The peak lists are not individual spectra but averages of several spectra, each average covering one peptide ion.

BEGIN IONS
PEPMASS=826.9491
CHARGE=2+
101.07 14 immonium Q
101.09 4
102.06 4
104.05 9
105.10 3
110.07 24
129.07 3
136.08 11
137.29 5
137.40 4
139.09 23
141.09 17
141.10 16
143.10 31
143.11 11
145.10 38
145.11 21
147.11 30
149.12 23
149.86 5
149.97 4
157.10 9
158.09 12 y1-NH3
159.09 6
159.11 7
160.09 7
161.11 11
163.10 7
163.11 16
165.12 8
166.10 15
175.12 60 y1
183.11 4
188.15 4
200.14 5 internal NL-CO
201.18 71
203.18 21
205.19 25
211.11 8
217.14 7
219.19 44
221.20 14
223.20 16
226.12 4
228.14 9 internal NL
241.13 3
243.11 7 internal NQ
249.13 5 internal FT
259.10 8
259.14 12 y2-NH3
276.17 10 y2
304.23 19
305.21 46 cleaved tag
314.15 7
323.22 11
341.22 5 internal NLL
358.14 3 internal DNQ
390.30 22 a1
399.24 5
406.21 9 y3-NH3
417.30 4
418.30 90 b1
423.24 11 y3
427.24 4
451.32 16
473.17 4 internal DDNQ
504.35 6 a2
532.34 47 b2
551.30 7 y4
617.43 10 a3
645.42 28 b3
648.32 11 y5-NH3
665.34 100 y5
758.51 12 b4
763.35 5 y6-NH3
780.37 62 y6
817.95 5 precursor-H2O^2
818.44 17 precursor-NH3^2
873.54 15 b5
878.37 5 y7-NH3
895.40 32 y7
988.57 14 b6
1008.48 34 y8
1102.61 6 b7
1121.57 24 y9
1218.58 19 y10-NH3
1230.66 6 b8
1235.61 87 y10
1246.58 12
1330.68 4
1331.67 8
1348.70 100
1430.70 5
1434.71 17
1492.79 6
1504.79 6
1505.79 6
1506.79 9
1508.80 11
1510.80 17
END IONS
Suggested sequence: (itraq8)-INLLDDNQFTR - 0.99
Modifications: an iTRAQ 8-plex tag on the N-terminus | Molecular formula: C65[13C]7H117N20[15N]O23 | Explained intensity: 50%

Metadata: In terms of species, the sample is from Escherichia coli. Dissociation method: HCD.